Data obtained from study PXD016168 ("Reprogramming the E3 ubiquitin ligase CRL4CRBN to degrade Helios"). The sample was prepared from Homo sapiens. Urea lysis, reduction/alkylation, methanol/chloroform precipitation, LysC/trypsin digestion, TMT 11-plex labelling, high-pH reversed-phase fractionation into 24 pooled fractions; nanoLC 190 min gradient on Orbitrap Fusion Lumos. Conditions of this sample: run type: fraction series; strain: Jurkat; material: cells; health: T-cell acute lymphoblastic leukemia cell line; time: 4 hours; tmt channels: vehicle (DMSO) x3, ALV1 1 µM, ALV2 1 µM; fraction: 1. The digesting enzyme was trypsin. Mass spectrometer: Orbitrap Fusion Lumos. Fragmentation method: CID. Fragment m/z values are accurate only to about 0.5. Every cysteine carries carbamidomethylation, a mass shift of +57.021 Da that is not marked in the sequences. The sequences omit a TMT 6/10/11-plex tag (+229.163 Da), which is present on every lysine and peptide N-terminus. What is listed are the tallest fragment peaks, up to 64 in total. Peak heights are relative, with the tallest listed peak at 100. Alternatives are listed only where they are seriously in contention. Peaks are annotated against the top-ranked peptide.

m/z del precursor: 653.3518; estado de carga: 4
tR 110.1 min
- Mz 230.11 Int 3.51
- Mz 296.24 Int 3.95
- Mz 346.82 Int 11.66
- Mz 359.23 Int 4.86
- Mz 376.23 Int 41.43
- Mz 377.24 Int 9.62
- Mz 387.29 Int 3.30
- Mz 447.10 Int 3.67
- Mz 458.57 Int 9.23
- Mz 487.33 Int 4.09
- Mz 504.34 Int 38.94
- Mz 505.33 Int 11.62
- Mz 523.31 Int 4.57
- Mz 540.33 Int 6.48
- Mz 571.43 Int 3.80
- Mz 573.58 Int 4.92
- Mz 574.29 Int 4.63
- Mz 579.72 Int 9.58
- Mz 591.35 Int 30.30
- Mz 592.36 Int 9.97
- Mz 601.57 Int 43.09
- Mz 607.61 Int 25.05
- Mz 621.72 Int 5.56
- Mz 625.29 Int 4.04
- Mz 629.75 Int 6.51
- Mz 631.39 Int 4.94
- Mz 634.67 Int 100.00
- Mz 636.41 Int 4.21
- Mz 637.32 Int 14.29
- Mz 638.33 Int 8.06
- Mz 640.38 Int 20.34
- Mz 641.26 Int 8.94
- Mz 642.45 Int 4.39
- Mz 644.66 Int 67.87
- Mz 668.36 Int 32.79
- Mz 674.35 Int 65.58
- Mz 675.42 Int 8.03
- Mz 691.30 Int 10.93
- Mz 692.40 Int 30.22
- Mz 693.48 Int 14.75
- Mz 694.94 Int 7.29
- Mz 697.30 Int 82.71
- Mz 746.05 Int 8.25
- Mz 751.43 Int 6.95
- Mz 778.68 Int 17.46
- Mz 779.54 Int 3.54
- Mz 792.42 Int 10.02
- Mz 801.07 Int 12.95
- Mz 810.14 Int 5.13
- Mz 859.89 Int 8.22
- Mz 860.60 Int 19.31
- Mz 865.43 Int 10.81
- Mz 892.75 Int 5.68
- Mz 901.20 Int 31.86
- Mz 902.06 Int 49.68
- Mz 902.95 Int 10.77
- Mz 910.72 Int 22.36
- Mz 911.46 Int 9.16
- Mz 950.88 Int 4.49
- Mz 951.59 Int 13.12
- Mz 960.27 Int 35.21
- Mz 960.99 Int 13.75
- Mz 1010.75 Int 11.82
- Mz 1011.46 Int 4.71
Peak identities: 296.24 (y3^2) | 346.82 (y4^2) | 359.23 (y1-NH3) | 376.23 (y1) | 377.24 (y1 isotope) | 487.33 (y2-NH3) | 504.34 (y2) | 505.33 (y2 isotope) | 574.29 (y3-NH3) | 591.35 (y3) | 592.36 (y3 isotope) | 668.36 (y16^3) | 692.40 (y4) | 693.48 (y4 isotope) | 778.68 (b13^2) | 859.89 (b14^2) | 910.72 (b15^2) | 960.27 (b16^2) | 1010.75 (b17^2)
Top hit: GAYSVGPLHSDLEYTVTSQK - 99%
Modifications: only the fixed ones
Chemical formula: C111[13C]8H186N26[15N]2O37
Theoretical neutral mass: 2609.3743 Da
Matched intensity: 31%
Precursor neutral mass: 2609.378 Da
Residues the ladder does not order: G1-S4, V5-E13